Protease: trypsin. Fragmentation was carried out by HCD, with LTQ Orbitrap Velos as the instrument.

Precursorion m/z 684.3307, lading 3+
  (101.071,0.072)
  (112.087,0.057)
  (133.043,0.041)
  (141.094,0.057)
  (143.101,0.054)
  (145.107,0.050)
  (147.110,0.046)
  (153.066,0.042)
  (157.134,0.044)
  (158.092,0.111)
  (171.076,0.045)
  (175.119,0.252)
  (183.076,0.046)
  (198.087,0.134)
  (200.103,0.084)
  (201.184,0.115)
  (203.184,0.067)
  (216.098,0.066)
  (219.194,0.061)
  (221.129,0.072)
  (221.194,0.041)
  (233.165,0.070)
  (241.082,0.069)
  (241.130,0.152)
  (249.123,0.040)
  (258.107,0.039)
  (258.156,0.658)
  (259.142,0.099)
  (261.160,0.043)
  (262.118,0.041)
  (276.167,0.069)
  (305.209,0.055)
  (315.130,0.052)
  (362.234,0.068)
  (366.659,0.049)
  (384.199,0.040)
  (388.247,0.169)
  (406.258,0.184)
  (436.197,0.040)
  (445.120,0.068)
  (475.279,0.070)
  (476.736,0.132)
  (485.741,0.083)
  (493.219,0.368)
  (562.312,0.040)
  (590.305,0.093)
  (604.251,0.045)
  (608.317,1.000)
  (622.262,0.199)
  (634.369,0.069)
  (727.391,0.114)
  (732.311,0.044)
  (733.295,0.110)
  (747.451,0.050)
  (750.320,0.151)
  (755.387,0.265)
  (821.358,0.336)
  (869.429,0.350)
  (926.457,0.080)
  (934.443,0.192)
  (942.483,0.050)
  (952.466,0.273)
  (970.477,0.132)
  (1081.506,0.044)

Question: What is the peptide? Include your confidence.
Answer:
1) (itraq8)-TSDFNTFLAQEGC(cam)TR (prob. 99%)

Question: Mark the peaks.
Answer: imm. Q at 101.071, imm. R-NH3 at 112.087, imm. C(cam) at 133.043, y1-NH3 at 158.092, y1 at 175.119, internal NT-H2O at 198.087, internal AQ at 200.103, internal NT at 216.098, internal TF-CO at 221.129, internal FL-CO at 233.165, internal TF at 249.123, internal QE at 258.107, y2-H2O at 258.156, y2-NH3 at 259.142, internal FL at 261.160, internal FN at 262.118, y2 at 276.167, intact tag at 305.209, internal QEG at 315.130, y6-H2O²⁺ at 366.659, b1 at 406.258, y3 at 436.197, b2-H2O at 475.279, y4 at 493.219, b3-H2O at 590.305, y5-H2O at 604.251, b3 at 608.317, y5 at 622.262, a4 at 727.391, y6-H2O at 732.311, y6-NH3 at 733.295, y6 at 750.320, b4 at 755.387, y7 at 821.358, b5 at 869.429, y8 at 934.443, a6 at 942.483, b6-H2O at 952.466, b6 at 970.477, y9 at 1081.506

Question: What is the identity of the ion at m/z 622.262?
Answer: m/z 622.262 represents y5, namely the last 5 residues (EGCTR), charge 1+.

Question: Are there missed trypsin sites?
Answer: Zero missed sites.

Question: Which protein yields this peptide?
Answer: Cysteine and histidine-rich domain-containing protein 1 (Chordc1, D4A4T9, Rattus norvegicus), residues 199 to 213.